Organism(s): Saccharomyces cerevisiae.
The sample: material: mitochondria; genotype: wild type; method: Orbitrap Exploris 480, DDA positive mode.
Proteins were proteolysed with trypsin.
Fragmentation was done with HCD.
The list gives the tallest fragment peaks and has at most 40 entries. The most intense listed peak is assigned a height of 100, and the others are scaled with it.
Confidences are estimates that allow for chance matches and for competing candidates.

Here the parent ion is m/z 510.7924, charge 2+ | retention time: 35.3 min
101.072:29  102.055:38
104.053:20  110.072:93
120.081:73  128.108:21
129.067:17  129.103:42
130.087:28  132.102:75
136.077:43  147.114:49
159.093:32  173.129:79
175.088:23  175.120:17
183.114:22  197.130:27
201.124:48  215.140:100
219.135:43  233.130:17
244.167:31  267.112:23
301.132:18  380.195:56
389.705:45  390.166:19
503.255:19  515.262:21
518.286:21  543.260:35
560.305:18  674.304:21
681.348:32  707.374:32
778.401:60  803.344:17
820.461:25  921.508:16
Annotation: 120.081 -> imm. F | 129.103 -> y1-H2O+ | 130.087 -> y1-NH3+ | 147.114 -> y1+ | 173.129 -> a2+ | 183.114 -> b2-H2O+ | 201.124 -> b2+ | 244.167 -> y2+ | 560.305 -> y5+ | 707.374 -> y6+ | 820.461 -> y7+ | 921.508 -> y8+
Ranking: {"VTLFNTTPK": "99%"}
Chemical formula: C47H77N11O14; Calculated monoisotopic mass: 1019.5651 Da; Matched intensity: 32%; Cleavages seen: 6 of 8; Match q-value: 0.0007; Source protein: Aminopeptidase 2, mitochondrial (APE2, P32454); Location: 277-285; Protein's organism: Saccharomyces cerevisiae; Observed mass: 1019.570 Da
Probably co-isolated: IEHYMESI [z=2] - 132.102 -> y1+ | 219.135 -> y2+ | 380.195 -> b3+ | 543.260 -> b4+ | 674.304 -> b5+ | 803.344 -> b6+